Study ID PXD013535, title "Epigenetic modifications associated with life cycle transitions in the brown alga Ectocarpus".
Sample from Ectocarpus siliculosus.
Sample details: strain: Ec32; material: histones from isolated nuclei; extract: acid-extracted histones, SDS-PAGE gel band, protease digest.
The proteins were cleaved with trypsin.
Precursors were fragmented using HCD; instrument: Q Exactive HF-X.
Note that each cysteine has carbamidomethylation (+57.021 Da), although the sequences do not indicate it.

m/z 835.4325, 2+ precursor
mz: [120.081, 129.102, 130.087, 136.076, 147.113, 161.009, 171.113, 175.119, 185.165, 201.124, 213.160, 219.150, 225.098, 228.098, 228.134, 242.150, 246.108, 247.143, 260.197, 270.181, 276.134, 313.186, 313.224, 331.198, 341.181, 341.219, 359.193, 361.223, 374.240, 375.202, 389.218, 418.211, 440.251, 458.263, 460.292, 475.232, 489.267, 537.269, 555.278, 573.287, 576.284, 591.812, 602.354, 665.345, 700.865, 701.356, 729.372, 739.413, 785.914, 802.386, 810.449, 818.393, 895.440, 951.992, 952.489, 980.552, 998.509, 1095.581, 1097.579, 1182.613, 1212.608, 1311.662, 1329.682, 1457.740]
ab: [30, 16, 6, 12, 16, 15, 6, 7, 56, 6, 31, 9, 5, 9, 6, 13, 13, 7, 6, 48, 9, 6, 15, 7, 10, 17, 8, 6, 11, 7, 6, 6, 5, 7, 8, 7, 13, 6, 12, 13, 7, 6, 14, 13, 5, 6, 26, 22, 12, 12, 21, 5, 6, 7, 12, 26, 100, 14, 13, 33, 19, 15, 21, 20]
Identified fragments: y7 802.386 | y9 +PV 998.509 | y10 +V 1097.579 | y11 +D 1212.608 | y12 +V 1311.662 | b3 +TGS 246.108 | b4 +I 359.193 | b5 +V 458.263 | b6 +D 573.287 | b3-H2O 228.098 | b4-H2O 341.181 | b5-H2O 440.251 | b6-H2O 555.278 | a4 331.198
Call: TGSIVDVPVGPECLGR(me) (prob. 75%) / TGSIVDVPVGPE(me)CLGR (prob. 15%)
Localization is not certain.
From protein: ATP synthase subunit alpha (Esi_0026_0111, D8LJM3)
Residues: 135-150
Protein's organism: Ectocarpus siliculosus